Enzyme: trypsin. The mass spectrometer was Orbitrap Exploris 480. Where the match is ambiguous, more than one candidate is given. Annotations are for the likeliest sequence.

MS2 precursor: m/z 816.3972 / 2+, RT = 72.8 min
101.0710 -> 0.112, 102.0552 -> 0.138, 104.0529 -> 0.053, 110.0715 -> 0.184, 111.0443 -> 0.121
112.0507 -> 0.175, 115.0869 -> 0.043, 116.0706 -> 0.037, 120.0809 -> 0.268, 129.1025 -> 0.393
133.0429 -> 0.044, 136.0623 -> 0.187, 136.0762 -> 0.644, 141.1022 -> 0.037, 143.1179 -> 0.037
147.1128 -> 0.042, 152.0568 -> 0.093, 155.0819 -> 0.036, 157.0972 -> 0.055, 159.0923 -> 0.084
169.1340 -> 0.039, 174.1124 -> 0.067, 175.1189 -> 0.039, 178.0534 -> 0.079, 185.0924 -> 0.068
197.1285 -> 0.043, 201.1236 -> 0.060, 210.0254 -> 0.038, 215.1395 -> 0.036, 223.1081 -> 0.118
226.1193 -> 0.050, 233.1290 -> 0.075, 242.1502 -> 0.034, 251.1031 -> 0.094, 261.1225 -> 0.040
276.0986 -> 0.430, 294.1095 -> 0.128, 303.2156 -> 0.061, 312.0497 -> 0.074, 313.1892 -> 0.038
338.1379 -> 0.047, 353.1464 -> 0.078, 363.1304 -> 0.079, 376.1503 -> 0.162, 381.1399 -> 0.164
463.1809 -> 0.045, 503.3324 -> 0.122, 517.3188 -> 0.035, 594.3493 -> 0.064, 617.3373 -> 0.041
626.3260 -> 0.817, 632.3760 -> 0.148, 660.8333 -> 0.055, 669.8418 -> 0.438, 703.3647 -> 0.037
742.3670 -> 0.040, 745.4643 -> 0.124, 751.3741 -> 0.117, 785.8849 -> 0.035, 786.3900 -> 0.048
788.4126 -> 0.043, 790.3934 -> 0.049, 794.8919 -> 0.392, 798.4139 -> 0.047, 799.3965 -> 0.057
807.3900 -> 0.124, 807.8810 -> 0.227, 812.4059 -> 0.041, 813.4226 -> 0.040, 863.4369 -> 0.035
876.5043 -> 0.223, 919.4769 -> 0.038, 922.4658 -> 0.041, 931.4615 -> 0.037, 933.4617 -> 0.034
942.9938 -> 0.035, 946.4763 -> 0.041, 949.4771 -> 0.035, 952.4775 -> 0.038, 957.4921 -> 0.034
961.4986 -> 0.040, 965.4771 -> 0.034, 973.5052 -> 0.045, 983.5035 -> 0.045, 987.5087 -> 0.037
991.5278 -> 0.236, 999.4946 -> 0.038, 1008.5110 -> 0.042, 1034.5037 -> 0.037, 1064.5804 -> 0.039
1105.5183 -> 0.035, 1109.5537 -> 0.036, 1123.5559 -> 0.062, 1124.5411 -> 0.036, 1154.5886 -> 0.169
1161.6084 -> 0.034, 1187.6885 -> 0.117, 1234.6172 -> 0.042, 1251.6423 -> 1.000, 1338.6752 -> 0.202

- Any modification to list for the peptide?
  Yes; carbamylation on the N-terminus.

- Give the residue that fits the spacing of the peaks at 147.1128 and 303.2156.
  The two peaks differ by 156.1028; this matches arginine (R), residue mass 156.1011.

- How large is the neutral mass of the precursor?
  M = (m/z − 1.00728) × 2 = 1630.780 Da.

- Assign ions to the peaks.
  102.0552 Imm-E, 104.0529 Imm-M, 129.1025 y1-18, 136.0762 Imm-Y, 147.1128 y1, 157.0972 SP-28 internal, 185.0924 SP internal, 201.1236 SI internal, 223.1081 YS-28 internal, 233.1290 PY-28 internal, 251.1031 YS internal, 261.1225 PY internal, 276.0986 b2-18, 294.1095 b2, 303.2156 y2, 353.1464 a3, 363.1304 b3-18, 376.1503 PYD internal, 381.1399 b3, 463.1809 SPYD internal, 503.3324 y4, 626.3260 y10^2, 632.3760 y5, 660.8333 y11-18^2, 669.8418 y11^2, 742.3670 y12-18^2, 745.4643 y6, 751.3741 y12^2, 807.3900 precursor-18^2, 807.8810 precursor-17^2, 876.5043 y7, 973.5052 y8-18, 991.5278 y8, 1154.5886 y9, 1234.6172 y10-17, 1251.6423 y10, 1338.6752 y11

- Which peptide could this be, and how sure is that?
  [Carbamyl]-SYSPYDMLESIRK (prob. 85%)

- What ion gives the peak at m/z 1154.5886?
  The ion observed at m/z 1154.5886 is y9. It represents the last 9 residues (YDMLESIRK), charge 1+.